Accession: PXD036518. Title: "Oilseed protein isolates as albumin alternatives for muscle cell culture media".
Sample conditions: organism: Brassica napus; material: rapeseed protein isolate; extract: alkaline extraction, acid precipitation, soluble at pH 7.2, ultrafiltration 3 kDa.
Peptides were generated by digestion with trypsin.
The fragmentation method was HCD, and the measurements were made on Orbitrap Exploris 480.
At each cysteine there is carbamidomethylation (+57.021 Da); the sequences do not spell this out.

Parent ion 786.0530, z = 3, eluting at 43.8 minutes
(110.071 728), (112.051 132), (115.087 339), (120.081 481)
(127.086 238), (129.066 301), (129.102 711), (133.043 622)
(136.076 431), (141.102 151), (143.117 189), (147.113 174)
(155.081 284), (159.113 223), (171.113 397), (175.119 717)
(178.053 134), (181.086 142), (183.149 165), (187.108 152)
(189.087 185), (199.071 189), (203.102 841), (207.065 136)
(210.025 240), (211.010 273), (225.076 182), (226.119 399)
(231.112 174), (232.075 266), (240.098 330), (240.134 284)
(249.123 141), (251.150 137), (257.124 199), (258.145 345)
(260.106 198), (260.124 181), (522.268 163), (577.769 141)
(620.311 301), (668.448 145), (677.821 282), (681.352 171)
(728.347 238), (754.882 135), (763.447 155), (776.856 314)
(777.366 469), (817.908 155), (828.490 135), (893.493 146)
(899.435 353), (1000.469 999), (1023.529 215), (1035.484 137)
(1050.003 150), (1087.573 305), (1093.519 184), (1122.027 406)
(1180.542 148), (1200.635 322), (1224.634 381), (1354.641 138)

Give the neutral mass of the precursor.
The expression (m/z − 1.00728) × 3 evaluates to 2355.137 Da.

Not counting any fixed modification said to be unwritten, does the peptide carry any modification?
Negative.

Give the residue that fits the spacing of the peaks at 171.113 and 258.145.
The residue matching the gap of 87.032 is serine (S), residue mass 87.032.

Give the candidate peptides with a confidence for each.
LGSVSDYCLHHCVCPVVVVR
Confidence: confident
Other possibilities: none close

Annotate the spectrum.
- 110.071: immonium H
- 133.043: immonium C(cam)
- 136.076: immonium Y
- 143.117: a(2)
- 171.113: b(2)
- 175.119: y(1)
- 240.134: b(3)-H2O
- 258.145: b(3)
- 668.448: y(6)
- 681.352: y(11)++
- 817.908: y(13)++
- 899.435: y(14)++
- 1000.469: y(16)++
- 1050.003: y(17)++
- 1087.573: y(9)
- 1093.519: y(18)++
- 1122.027: y(19)++
- 1224.634: y(10)

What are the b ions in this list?
b2 and b3.